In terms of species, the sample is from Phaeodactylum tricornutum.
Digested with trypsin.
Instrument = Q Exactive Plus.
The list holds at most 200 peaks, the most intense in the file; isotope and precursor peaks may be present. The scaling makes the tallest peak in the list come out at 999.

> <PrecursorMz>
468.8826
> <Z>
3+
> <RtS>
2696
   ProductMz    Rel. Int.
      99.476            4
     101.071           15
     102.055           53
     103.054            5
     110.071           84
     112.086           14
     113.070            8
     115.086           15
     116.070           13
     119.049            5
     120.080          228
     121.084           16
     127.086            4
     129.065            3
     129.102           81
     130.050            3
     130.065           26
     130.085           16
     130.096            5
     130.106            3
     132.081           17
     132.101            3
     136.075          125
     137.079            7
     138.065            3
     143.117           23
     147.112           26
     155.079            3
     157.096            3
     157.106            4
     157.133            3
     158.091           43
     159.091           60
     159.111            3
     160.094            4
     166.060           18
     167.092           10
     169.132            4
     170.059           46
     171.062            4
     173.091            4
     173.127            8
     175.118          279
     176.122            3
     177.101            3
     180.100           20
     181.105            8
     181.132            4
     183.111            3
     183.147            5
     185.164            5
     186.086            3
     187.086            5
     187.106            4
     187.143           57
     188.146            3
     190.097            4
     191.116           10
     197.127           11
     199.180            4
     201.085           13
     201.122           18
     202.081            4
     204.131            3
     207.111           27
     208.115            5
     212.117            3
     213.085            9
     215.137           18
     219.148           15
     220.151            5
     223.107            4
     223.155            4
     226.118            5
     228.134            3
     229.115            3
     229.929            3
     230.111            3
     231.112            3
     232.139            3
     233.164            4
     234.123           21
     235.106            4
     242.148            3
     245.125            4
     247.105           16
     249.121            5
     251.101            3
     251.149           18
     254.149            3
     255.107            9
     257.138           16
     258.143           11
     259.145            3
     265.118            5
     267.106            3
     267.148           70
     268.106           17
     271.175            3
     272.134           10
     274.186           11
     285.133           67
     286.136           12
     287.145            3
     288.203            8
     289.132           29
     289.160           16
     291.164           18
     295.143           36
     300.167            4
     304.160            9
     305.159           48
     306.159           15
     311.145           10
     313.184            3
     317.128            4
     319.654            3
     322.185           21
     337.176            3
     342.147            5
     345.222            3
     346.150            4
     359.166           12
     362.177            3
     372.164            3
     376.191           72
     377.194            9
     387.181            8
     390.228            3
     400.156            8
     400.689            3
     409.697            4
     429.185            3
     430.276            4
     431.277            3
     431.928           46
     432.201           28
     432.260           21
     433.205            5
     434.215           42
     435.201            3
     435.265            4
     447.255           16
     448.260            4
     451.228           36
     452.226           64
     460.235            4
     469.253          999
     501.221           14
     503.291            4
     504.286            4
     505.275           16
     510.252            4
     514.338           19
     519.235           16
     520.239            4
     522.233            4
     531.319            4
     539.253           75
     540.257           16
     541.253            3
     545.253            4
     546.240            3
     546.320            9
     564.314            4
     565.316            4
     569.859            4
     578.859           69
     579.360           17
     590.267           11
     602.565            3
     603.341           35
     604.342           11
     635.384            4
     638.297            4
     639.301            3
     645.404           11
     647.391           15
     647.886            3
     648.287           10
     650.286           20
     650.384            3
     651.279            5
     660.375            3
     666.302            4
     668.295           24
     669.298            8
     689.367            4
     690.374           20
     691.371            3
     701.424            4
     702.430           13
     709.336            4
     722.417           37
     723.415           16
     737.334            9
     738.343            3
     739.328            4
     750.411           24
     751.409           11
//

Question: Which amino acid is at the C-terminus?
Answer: The residue is arginine (R).

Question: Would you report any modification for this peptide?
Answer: No, there is none to report.

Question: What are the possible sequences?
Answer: FHFSFAEYSNR (high, 99%)

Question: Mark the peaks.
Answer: Imm-E (102.055) | Imm-H (110.071) | Imm-R-NH3 (112.086) | Imm-F (120.080) | Imm-F M+1 (121.084) | Imm-Y (136.075) | Imm-Y M+1 (137.079) | y1-H2O (157.106) | y1-NH3 (158.091) | internal AE-CO (173.091) | y1 (175.118) | y1 M+1 (176.122) | internal AE (201.085) | internal SN (202.081) | internal FS-CO (207.111) | internal FS-CO M+1 (208.115) | internal YS-CO (223.107) | internal FS (235.106) | internal YS (251.101) | a2 (257.138) | y2-NH3 (272.134) | b2 (285.133) | b2 M+1 (286.136) | y2 (289.160) | y3-NH3 (359.166) | internal HFS (372.164) | y3 (376.191) | y3 M+1 (377.194) | b3 (432.201) | b3 M+1 (433.205) | b4-H2O (501.221) | b4 (519.235) | b4 M+1 (520.239) | y4 (539.253) | y4 M+1 (540.257) | b5-H2O (648.287) | y5-H2O (650.286) | b5 (666.302) | y5 (668.295) | y5 M+1 (669.298) | a6 (709.336) | b6 (737.334) | b6 M+1 (738.343) | y6 (739.328)

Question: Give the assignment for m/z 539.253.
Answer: It is y4 at m/z 539.253: the last 4 residues (YSNR), charge 1+.

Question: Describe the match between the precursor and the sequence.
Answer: The m/z calculates to 468.8826, so the error is +0.1 ppm.

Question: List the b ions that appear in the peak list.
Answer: b2, b3, b4, b5 and b6.